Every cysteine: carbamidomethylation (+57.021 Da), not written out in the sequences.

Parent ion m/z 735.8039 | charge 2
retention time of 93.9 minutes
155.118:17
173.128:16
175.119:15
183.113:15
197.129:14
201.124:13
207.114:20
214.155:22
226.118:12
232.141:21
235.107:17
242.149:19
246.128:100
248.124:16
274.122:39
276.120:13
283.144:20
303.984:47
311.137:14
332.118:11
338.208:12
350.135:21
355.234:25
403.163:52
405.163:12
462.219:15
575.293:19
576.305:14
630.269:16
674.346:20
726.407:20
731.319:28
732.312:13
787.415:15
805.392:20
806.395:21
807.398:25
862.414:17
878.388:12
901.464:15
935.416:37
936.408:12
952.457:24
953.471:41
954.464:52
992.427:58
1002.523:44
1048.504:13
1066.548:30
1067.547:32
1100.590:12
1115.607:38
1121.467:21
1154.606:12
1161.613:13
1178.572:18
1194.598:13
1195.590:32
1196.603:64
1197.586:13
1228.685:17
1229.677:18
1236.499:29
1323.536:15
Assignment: no reliable match
Observed mass: 1469.593 Da

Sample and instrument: Taxonomy: Bos taurus. Experimental condition: material: hypothalamic arcuate nucleus. The peptides result from digestion with trypsin. Run on Q Exactive HF, fragmented with HCD.